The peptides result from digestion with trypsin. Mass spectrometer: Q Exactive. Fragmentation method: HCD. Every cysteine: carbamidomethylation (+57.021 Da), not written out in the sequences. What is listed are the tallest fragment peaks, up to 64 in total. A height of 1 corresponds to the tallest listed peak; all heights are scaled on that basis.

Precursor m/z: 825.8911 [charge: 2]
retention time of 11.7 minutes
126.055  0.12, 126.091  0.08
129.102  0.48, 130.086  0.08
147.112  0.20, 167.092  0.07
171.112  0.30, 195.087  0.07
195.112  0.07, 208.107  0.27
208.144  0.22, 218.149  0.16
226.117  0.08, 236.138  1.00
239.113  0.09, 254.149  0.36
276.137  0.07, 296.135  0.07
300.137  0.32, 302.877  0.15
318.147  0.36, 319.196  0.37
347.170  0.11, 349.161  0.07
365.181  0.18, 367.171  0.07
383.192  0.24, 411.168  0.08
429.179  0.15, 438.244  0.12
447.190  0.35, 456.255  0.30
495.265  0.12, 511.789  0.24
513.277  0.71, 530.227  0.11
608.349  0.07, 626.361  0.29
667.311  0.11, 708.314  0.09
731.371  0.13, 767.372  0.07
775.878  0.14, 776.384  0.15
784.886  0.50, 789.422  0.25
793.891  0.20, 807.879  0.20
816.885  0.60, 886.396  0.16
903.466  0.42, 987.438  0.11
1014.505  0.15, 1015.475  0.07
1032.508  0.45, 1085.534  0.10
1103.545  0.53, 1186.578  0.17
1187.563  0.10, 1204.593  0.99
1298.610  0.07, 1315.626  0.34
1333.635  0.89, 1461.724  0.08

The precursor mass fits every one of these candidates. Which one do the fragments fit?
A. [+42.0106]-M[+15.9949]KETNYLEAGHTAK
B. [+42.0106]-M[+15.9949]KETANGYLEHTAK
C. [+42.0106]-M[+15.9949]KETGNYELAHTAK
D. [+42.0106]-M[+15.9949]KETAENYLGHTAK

D.

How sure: high
Fragment matches: 1204.593 y11+, 1333.635 y12+, 513.277 y5+, 816.885 precursor-H2O++, 1103.545 y10+, 129.102 y1-H2O+, 1032.508 y9+, 903.466 y8+, 319.196 y3+, 254.149 b2-CH4SO+, 318.147 b2+, 447.190 b3+, 1315.626 y12-H2O+, 300.137 b2-H2O+, 171.112 internal LG, 456.255 y4+, 626.361 y6+, 789.422 y7+, 383.192 b3-CH4SO+, 147.112 y1+, 793.891 precursor-CH4SO++, 1186.578 y11-H2O+, 218.149 y2+, 429.179 b3-H2O+, 1014.505 y9-H2O+, 731.371 y13++, 438.244 y4-H2O+, 495.265 y5-H2O+, 530.227 b4-H2O+, 1187.563 y11-NH3+, 1085.534 y10-H2O+, 708.314 b12-H2O++, 239.113 internal HT, 130.086 y1-NH3+, 1461.724 y13+, 195.087 internal GH, 367.171 internal GHTA, 608.349 y6-H2O+, 1015.475 y9-NH3+, 167.092 internal GH-CO, 296.135 internal GHT